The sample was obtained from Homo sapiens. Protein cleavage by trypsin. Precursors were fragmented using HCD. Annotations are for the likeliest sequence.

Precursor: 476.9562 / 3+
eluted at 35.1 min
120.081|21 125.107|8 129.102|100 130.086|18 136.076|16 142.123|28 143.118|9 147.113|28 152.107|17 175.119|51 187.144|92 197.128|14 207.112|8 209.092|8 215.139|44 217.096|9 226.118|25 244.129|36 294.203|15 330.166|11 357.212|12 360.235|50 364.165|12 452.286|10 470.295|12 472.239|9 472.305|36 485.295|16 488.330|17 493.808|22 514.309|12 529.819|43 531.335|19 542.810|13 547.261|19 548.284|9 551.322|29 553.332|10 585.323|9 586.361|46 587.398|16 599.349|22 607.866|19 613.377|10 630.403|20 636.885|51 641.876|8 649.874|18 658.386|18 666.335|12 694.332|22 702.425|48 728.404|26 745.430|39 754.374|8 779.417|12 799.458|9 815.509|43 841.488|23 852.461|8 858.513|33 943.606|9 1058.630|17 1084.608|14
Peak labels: y1 +R = 175.119 | y3 +GK = 360.235 | y4 +K = 488.330 | y5 +V = 587.398 | y5++ = 294.203 | y6 +D = 702.425 | y7 +L = 815.509 | y8 +K = 943.606 | y8++ = 472.305 | y9 +D = 1058.630 | y9++ = 529.819 | y10++ +L = 586.361 | y11++ +T = 636.885 | a1 = 129.102 | int(TLD) = 330.166 | int(LDK) = 357.212 | int(LDKL) = 470.295 | int(DKLD) = 472.239
Possible identities: {"(+43.01)-LTLDKLDVKGKR": "high, 90%", "LTLDKLDVK(+43.01)GKR": "very low, 5%"}
Monoisotopic mass: 1427.8460 Da
Mass error: +0.5 ppm
Protein's organism: Homo sapiens
Observed mass: 1427.847 Da
Order taken from the database: G10-K11